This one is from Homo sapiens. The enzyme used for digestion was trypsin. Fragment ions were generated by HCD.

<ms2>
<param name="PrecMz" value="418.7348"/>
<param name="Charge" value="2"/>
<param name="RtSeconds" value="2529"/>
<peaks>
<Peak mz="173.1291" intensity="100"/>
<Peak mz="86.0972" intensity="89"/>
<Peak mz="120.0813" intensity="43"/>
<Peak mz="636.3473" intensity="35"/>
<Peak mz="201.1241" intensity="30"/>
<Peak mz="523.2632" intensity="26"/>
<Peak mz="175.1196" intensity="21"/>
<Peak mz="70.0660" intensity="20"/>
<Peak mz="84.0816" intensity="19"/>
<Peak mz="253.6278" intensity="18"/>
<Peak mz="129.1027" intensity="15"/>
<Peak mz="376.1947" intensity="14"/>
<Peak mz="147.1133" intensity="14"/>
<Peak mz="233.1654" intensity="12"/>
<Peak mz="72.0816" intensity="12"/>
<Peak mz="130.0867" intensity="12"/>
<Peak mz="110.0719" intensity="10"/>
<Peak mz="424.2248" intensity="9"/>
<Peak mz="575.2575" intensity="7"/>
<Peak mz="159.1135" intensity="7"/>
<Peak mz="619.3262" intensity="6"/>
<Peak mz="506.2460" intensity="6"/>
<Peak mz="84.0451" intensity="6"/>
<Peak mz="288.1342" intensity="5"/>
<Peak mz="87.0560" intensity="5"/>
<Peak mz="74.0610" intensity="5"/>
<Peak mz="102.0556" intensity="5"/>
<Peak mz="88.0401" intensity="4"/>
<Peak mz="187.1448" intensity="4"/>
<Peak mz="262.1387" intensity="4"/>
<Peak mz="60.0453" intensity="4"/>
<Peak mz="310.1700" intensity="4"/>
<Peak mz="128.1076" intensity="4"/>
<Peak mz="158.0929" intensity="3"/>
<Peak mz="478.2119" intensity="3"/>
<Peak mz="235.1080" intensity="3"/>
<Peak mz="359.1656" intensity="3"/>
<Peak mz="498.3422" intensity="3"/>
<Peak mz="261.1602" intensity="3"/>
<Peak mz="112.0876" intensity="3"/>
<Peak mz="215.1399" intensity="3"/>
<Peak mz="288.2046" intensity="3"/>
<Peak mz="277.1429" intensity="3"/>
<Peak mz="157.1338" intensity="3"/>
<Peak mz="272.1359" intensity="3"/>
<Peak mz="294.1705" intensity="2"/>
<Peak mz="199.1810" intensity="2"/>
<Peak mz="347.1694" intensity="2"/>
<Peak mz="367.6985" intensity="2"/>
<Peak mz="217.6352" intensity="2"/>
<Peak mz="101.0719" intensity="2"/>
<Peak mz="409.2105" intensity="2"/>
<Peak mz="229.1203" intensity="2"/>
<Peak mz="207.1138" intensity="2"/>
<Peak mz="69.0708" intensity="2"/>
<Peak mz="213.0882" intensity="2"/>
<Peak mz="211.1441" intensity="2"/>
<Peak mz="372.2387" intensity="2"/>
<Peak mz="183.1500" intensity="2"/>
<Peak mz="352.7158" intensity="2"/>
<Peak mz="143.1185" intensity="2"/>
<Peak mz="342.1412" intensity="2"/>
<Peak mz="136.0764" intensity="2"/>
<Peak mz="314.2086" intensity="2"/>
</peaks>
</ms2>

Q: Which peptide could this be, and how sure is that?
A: SILFSNR - 90%

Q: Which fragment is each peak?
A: {"y1": 175.1196, "y3": 376.1947, "y4": 523.2632, "y4++": 262.1387, "y5": 636.3473, "b2": 201.1241, "b3": 314.2086, "y1-NH3": 158.0929, "y2-NH3": 272.1359, "y3-NH3": 359.1656, "y5-NH3": 619.3262, "a1": 60.0453, "a2": 173.1291, "internal FS-CO": 207.1138, "internal LF-CO": 233.1654, "internal FS": 235.1080, "internal LF": 261.1602, "Imm-L/I": 86.0972, "Imm-N": 87.0560, "Imm-R-NH3": 112.0876, "Imm-F": 120.0813}

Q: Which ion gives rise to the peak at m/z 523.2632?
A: The peak at m/z 523.2632 is y4: the last 4 residues (FSNR), charge 1+.

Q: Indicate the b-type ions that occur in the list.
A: b2 and b3.

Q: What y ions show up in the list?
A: y1, y3, y4 and y5.